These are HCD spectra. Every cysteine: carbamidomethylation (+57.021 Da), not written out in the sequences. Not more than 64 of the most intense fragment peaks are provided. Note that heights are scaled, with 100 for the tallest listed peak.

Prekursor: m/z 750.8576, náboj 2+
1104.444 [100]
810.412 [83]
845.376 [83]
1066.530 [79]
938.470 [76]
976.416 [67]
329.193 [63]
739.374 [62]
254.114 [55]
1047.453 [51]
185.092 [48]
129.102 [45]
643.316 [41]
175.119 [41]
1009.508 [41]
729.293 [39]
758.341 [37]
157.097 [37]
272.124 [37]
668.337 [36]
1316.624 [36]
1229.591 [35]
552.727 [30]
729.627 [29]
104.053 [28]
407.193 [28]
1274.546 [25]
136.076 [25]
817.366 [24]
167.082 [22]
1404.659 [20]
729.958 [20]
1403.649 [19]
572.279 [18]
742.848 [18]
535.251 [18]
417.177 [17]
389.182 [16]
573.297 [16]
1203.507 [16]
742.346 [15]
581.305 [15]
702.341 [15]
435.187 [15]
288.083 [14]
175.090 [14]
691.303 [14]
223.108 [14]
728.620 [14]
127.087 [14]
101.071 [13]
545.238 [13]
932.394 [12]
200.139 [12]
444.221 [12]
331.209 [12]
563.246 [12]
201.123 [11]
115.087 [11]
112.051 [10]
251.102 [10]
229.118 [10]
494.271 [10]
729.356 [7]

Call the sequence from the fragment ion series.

In neutral form, the 2+ precursor at m/z 750.8576 has a mass of 1499.701 Da.

The y ladder begins at 19.018 (water plus a proton) and is read from the C-terminus:
y1 175.119: +156.101 = R
y ion 331.209: +156.090 = a gap that may be R, or G + V (this step gives no order)
y ion 494.271: +163.062 = Y
y ion 581.305: +87.034 = S
y ion 668.337: +87.032 = S
y ion 739.374: +71.037 = A
y ion 810.412: +71.038 = A
y ion 938.470: +128.058 = Q
y ion 1009.508: +71.038 = A
y ion 1066.530: +57.022 = G
y ion 1229.591: +163.061 = Y
y ion 1316.624: +87.033 = S
y ion 1403.649: +87.025 = S
What remains between the final y ion and the whole peptide (MH+)? 97.06 = P

b series, reading in from the N-terminus, initial value a proton (1.007):
b2 185.092: +184.085 = a gap that may be P + S (this step gives no order)
b3 272.124: +87.032 = S
b4 435.187: +163.063 = Y
b ion 563.246: +128.059 = a gap that may be Q, or A + G (this step gives no order)
b ion 691.303: +128.057 = Q

What the steps support is PSSYGAQAASSY[gap 156.090]R; they leave the rest open.

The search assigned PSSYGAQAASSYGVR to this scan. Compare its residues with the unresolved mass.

GV accounts for the 156.090 gap (calc. 156.090).
Total: 1499.700 Da calculated, 1499.701 Da from the precursor.

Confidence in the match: 99%
What each peak is: 101.07 -> imm. Q, 136.08 -> imm. Y, 157.10 -> a2, 167.08 -> b2-H2O, 175.12 -> y1, 185.09 -> b2, 223.11 -> int. SY-CO, 251.10 -> int. SY, 254.11 -> b3-H2O, 272.12 -> b3, 331.21 -> y3, 407.19 -> a4, 417.18 -> b4-H2O, 435.19 -> b4, 494.27 -> y4, 535.25 -> a6, 545.24 -> b6-H2O, 563.25 -> b6, 581.31 -> y5, 668.34 -> y6, 691.30 -> b7, 739.37 -> y7, 742.35 -> precursor-NH3^2, 742.85 -> precursor-NH3^2 13C, 810.41 -> y8, 938.47 -> y9, 1009.51 -> y10, 1066.53 -> y11, 1229.59 -> y12, 1316.62 -> y13, 1403.65 -> y14, 1404.66 -> y14 13C
Likely co-fragmented peptide: SSRLEEDDGDVAMSDAQDGPR/3 at m/z 750.66, with 329.19 -> y3, 444.22 -> y4, 572.28 -> y5, 573.30 -> b5, 643.32 -> y6, 702.34 -> b6, 758.34 -> y7, 817.37 -> b7, 845.38 -> y8, 932.39 -> b8, 976.42 -> y9, 1047.45 -> y10, 1104.44 -> b10, 1203.51 -> b11, 1274.55 -> b12